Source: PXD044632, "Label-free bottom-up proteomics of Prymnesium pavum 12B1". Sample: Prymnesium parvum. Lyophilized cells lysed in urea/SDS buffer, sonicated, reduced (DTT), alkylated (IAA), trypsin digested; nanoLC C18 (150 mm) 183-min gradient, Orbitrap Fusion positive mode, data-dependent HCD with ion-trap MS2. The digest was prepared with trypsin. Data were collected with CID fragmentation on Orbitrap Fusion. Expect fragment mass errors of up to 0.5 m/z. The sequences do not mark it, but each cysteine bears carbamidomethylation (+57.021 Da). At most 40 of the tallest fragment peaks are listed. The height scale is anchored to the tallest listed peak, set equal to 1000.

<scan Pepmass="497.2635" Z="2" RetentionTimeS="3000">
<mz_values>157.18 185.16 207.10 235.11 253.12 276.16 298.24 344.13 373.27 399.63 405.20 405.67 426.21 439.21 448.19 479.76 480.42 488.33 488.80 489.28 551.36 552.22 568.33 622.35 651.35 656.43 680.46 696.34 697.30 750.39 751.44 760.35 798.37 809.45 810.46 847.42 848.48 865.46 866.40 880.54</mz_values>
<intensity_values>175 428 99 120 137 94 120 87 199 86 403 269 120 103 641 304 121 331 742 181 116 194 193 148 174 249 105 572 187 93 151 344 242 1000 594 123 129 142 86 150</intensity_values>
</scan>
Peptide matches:
1. LAIQEYEK [confident]
Formula: C45H72N10O15 | Calculated mass: 992.5179 Da | Intensity explained: 47% | Backbone bonds with an ion: 7 of 7 | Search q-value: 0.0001 | From protein: J domain-containing protein (AB1Y20_011259, A0AB34IM25) | Residues: 399-406 | Organism: Prymnesium parvum | Order not shown by the fragments: none
Explained peaks:
m/z 809.45: y(6)
m/z 810.46: y(6) M+1
m/z 696.34: y(5)
m/z 185.16: b(2)
m/z 405.20: y(6)++
m/z 488.33: prec-H2O++
m/z 568.33: y(4)
m/z 697.30: y(5) M+1
m/z 157.18: a(2)
m/z 880.54: y(7)
m/z 847.42: b(7)
m/z 426.21: b(4)
m/z 298.24: b(3)
m/z 439.21: y(3)
m/z 276.16: y(2)